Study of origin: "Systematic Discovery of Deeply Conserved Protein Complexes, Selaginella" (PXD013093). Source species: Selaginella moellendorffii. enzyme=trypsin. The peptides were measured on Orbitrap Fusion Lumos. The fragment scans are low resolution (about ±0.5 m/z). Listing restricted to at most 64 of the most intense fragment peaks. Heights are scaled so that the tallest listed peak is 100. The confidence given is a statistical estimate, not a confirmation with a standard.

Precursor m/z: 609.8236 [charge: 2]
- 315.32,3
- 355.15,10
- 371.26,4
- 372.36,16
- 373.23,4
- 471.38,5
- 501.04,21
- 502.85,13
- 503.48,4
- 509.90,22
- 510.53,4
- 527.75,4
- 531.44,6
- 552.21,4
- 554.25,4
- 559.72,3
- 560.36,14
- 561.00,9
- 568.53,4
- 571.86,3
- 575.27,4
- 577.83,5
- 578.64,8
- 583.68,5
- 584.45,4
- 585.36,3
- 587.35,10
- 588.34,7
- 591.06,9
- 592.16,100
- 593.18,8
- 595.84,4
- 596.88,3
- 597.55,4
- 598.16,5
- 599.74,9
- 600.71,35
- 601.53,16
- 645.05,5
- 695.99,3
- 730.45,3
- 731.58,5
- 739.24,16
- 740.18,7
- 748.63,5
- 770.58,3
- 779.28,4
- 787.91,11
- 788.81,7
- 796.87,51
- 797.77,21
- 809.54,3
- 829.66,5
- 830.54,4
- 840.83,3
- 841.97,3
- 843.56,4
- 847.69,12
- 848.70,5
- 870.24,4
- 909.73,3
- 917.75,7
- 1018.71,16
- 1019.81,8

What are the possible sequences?
VTTGEM[+15.9949]LVGPAK
Confidence in the match: 99%

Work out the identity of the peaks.
  315.32 y3+
  372.36 y4+
  373.23 y4+ 13C
  471.38 y5+
  501.04 y10-H2O++
  509.90 y10++
  560.36 y11++
  600.71 p-H2O++
  730.45 b7-H2O+
  731.58 y7+
  748.63 b7+
  829.66 b8-H2O+
  847.69 b8+
  848.70 b8+ 13C
  917.75 y9+
  1018.71 y10+
  1019.81 y10+ 13C

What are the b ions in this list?
b7 and b8.

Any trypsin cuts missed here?
There are none.

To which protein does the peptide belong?
ATP-binding cassette transporter (SmABCG26, D8RL86), residues 331 to 342; number of other genes with the same peptide: 15.